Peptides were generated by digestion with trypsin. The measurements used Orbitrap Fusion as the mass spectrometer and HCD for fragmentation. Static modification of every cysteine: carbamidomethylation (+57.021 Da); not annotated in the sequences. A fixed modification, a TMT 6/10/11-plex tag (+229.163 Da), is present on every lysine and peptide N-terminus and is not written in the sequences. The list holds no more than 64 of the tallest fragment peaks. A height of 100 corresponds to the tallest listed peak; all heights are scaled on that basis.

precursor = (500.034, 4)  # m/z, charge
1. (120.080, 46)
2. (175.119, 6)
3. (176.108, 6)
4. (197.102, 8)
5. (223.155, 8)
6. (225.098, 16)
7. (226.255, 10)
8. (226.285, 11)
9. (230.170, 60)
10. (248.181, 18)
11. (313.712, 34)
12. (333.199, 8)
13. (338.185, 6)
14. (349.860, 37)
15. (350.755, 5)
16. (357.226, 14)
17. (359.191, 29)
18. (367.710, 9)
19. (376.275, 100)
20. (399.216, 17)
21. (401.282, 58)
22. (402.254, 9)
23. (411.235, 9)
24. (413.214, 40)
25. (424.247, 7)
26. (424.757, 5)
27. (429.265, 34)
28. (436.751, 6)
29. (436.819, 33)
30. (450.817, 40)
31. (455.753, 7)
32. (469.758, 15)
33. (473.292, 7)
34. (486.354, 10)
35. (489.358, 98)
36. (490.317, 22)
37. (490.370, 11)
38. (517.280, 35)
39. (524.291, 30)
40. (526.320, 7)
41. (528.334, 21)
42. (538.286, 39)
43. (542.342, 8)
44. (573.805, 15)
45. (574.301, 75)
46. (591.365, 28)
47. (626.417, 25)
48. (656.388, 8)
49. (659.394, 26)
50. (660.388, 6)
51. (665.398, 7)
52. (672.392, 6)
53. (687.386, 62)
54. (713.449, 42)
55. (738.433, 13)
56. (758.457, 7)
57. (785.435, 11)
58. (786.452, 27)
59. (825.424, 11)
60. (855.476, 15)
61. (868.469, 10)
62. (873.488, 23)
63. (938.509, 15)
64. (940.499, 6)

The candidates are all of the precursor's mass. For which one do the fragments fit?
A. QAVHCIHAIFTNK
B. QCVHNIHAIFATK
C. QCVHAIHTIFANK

A fits best. Matched b and y ions per candidate: 15 for A, 1 for B and 8 for C.

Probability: 0.99
Annotated peaks:
  120.080 imm. F
  230.170 cleaved tag
  333.199 b4^2+
  359.191 b7^3+
  376.275 y1
  413.214 b5^2+
  429.265 b2
  469.758 b6^2+
  473.292 y2-17
  490.317 y2
  528.334 b3
  538.286 b7^2+
  573.805 b8^2+
  591.365 y3
  665.398 b4
  738.433 y4
  825.424 b5
  938.509 b6